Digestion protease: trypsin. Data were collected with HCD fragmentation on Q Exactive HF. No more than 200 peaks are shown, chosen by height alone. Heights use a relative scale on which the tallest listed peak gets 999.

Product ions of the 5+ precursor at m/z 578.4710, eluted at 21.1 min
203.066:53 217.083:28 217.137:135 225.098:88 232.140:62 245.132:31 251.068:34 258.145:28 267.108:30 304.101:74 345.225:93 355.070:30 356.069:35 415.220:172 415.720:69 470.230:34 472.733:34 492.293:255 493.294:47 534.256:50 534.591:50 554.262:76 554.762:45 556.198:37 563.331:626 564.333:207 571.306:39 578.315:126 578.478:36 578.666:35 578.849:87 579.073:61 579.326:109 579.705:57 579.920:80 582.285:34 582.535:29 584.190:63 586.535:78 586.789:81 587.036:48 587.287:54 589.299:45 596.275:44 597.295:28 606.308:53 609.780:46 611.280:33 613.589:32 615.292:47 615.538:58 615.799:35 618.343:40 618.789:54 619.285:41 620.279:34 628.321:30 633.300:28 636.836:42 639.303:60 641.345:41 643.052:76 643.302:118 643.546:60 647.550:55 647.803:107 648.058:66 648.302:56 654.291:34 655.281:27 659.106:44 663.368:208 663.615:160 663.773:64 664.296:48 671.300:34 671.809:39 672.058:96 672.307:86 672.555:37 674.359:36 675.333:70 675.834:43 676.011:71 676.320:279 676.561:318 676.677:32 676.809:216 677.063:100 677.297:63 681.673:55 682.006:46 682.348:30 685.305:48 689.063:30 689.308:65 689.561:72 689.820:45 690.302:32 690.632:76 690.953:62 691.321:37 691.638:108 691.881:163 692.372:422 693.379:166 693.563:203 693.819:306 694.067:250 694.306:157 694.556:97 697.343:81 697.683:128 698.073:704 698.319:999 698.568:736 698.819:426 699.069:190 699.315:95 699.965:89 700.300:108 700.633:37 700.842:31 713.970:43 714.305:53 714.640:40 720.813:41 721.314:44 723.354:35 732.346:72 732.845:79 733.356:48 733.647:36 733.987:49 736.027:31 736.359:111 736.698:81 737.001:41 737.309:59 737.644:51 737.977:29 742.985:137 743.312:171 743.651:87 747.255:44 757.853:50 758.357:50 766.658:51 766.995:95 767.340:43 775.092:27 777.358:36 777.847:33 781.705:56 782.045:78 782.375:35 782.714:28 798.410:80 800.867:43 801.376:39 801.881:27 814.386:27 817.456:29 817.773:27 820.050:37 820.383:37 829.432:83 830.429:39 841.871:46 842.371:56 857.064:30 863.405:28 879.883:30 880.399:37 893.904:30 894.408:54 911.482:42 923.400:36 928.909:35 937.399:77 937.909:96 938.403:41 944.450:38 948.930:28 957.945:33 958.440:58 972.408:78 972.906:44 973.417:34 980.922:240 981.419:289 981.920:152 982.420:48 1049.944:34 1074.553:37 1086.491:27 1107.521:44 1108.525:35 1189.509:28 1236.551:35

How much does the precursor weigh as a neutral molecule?
Taking the proton mass 1.00728 off the m/z and then multiplying by 5 gives 2887.319 Da.

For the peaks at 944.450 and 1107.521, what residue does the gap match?
The spacing comes out at 163.071. That corresponds to tyrosine (Y), residue mass 163.063.

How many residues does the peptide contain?
24 residues.

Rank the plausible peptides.
VSDEDHYKKGEHNLEYDHEAFLGR (prob. 99%)

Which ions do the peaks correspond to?
563.331 = y5, 692.372 = y6, 492.293 = y4, 564.333 = y5 isotope, 415.220 = y7++, 693.379 = y6 isotope, 345.225 = y3, 829.432 = y7, 732.845 = y12++ isotope, 782.045 = y19+++ isotope, 554.262 = y9++, 732.346 = y12++, 675.333 = y11++, 415.720 = y7++ isotope, 232.140 = y2, 958.440 = y16++ isotope, 781.705 = y19+++, 681.673 = y17+++, 894.408 = y15++ isotope, 618.789 = y10++, 534.591 = y13+++ isotope, 534.256 = y13+++, 493.294 = y4 isotope, 609.780 = y10-H2O++, 682.006 = y17+++ isotope, 554.762 = y9++ isotope, 596.275 = y15+++, 1107.521 = y9, 675.834 = y11++ isotope, 619.285 = y10++ isotope, 830.429 = y7 isotope, 944.450 = y8, 820.050 = y20+++, 820.383 = y20+++ isotope, 674.359 = y6-H2O, 1236.551 = y10, 782.375 = y19+++ 2nd isotope, 1108.525 = y9 isotope, 723.354 = y12-H2O++, 472.733 = y8++, 957.945 = y16++, 736.027 = y18+++, 893.904 = y15++, 782.714 = y19+++ 3rd isotope

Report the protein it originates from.
EF-hand domain-containing protein (pdam_00000854, A0A3M6TVG3, Pocillopora damicornis), residues 33 to 56.

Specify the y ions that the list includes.
y2, y3, y4, y5, y6, y7, y8, y9, y10, y11, y12, y13, y15, y16, y17, y18, y19 and y20.